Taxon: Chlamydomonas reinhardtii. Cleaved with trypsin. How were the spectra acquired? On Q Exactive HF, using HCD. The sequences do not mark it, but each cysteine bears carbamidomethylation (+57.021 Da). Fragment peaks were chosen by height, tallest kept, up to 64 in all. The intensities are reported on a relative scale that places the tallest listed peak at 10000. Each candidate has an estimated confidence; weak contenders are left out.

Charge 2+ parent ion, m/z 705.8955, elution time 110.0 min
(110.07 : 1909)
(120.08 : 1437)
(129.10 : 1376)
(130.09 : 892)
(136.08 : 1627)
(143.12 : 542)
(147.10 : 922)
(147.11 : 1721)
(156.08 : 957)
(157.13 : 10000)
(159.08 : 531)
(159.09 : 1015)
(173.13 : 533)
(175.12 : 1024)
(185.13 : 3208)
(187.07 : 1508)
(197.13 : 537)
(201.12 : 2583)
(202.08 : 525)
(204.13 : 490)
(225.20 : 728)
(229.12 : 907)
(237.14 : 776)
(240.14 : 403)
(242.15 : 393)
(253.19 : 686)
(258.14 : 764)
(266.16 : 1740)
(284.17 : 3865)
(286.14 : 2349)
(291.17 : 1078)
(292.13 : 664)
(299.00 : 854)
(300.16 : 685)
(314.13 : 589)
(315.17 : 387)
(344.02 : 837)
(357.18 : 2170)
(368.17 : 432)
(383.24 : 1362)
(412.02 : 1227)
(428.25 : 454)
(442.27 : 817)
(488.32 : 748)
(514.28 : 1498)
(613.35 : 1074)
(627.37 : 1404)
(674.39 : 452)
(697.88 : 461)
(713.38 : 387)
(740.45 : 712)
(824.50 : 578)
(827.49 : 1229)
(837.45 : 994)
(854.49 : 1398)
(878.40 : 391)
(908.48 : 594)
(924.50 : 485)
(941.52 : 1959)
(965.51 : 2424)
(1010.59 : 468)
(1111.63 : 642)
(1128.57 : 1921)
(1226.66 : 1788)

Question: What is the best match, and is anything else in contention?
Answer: AIDGLNSLLMVHK
Match confidence: 0.99

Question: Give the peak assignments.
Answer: 110.07 is immonium H, 129.10 is y1-H2O, 130.09 is y1-NH3, 147.11 is y1, 157.13 is a2, 173.13 is int SL-CO, 185.13 is b2, 201.12 is int SL, 202.08 is int NS, 229.12 is int ID, 237.14 is int VH, 266.16 is y2-H2O, 284.17 is y2, 286.14 is int IDG, 300.16 is b3, 315.17 is int LNS, 357.18 is b4, 368.17 is int MVH, 383.24 is y3, 428.25 is int LNSL, 514.28 is y4, 627.37 is y5, 740.45 is y6, 827.49 is y7, 924.50 is y8-NH3, 941.52 is y8, 1111.63 is y10, 1226.66 is y11

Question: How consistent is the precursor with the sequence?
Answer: That is an error of +4.5 ppm, since the calculated m/z is 705.8923.